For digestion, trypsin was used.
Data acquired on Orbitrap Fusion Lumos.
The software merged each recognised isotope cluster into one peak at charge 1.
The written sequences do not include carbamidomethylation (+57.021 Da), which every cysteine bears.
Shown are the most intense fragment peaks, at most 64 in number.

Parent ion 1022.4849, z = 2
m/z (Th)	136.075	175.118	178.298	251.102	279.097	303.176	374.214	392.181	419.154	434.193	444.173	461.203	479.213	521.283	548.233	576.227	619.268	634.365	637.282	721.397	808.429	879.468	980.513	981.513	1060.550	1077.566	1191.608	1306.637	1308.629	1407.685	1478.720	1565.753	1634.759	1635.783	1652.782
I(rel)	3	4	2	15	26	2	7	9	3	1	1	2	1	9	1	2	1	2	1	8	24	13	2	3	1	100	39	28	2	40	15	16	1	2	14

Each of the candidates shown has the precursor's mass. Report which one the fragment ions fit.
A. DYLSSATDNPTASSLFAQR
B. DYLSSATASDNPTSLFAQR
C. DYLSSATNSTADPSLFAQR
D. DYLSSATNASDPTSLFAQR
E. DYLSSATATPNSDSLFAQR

It's A: DYLSSATDNPTASSLFAQR. Compare the matched b and y ions: 20 for A, 15 for B, 15 for C, 15 for D and 15 for E.

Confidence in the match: 0.99
Annotation: 175.118 y1; 303.176 y2; 374.214 y3; 521.283 y4; 634.365 y5; 721.397 y6; 808.429 y7; 879.468 y8; 980.513 y9; 1077.566 y10; 1191.608 y11; 1306.637 y12; 1407.685 y13; 1478.720 y14; 1565.753 y15; 1652.782 y16; 279.097 b2; 392.181 b3; 479.213 b4; 637.282 b6; 1060.550 y10-NH3; 461.203 b4-H2O; 548.233 b5-H2O; 619.268 b6-H2O; 251.102 a2; 136.075 imm Y; 981.513 y9 13C